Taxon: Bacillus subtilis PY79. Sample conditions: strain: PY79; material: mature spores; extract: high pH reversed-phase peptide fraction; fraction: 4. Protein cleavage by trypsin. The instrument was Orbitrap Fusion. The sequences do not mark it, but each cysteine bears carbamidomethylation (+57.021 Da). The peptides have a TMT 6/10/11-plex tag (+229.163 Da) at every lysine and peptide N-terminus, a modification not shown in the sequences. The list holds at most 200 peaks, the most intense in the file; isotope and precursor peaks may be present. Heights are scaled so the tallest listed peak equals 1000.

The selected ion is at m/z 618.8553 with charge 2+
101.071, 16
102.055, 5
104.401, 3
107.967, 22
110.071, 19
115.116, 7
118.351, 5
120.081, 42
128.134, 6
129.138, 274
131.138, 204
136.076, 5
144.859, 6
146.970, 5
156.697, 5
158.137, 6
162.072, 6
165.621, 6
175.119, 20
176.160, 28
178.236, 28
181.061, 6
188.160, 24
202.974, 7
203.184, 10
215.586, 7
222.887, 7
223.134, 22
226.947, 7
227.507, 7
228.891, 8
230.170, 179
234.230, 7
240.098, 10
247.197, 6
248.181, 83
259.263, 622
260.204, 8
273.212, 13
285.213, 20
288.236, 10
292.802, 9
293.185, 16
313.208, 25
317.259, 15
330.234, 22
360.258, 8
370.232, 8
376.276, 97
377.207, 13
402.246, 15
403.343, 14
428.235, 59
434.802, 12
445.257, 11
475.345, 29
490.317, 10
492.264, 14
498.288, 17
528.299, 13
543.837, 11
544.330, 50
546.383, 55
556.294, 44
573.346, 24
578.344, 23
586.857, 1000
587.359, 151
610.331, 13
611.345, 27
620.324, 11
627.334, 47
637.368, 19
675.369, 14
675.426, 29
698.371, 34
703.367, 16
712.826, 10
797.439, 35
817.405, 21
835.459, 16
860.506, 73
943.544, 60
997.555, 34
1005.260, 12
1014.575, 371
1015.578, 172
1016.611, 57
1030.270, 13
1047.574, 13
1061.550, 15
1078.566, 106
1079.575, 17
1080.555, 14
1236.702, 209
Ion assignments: {"586.857": "p-CH4SO++", "129.138": "reporter", "1236.702": "p", "131.138": "reporter", "230.170": "cleaved tag", "587.359": "p-CH4SO++ isotope", "376.276": "y1", "860.506": "y6", "546.383": "y3", "627.334": "b4-CH4SO", "797.439": "b6-CH4SO", "698.371": "b5-CH4SO", "475.345": "y2", "675.426": "y4", "498.288": "b3-CH4SO", "101.071": "imm. Q", "402.246": "y5++", "377.207": "b1", "370.232": "b2-CH4SO", "128.134": "reporter", "102.055": "imm. E"}
Proposed sequence: M(ox)GQEAVK
Match confidence: good, 90%
Runners-up: none found
Formula: C47[13C]8H95N11[15N]2O16S
Precursor error: +0.9 ppm
Protein match: 4-hydroxy-tetrahydrodipicolinate reductase (dapB, P42976)
Species: Bacillus subtilis
Neutral mass: 1235.696 Da
Residues whose order the peaks leave open: none